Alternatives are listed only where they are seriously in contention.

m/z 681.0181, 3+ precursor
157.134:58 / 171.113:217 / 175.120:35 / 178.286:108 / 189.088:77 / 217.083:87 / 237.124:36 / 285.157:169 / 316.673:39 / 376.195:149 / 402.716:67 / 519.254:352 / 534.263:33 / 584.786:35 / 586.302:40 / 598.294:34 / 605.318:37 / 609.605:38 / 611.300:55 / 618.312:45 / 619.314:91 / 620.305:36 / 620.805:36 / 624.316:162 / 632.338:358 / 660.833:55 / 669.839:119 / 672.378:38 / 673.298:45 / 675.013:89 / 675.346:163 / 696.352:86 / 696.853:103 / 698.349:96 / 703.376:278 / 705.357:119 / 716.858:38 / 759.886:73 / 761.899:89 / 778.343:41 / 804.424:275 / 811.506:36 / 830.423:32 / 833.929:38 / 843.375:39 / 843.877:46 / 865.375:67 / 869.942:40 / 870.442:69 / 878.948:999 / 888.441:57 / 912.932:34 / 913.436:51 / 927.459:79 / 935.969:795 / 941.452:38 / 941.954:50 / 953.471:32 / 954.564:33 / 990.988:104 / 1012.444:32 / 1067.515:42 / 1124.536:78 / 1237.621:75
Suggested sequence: AVNPNIRDDELTAIE[Methyl]SNR (90%)
Mods: methylation on E15 | Formula: C84H141N27O32 | Observed mass: 2040.032 Da
Ion assignments: 171.11 is b_2; 175.12 is y_1; 285.16 is b_3; 316.67 is y_5++; 376.20 is y_3; 402.72 is y_7++; 519.25 is y_4; 586.30 is y_15+++; 619.31 is b_11++; 624.32 is y_16+++; 632.34 is y_5; 660.83 is b_12-H2O++; 669.84 is b_12++; 675.01 is prec-H2O+++; 675.35 is prec-NH3+++; 696.35 is b_13-H2O++; 696.85 is b_13-H2O++ isotope; 703.38 is y_6; 705.36 is b_13++; 716.86 is y_12++; 761.90 is b_14++; 804.42 is y_7; 830.42 is y_14++; 869.94 is y_15-H2O++; 870.44 is y_15-NH3++; 878.95 is y_15++; 927.46 is y_16-NH3++; 935.97 is y_16++; 1124.54 is b_10; 1237.62 is b_11

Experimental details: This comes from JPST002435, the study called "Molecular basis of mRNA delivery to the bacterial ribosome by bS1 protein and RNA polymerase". The sample is from Escherichia coli. Conditions of this sample: fraction: peptide SEC fraction 10. The protein sample was treated with trypsin for digestion. Fragmentation by HCD; spectra measured on Orbitrap Fusion Lumos.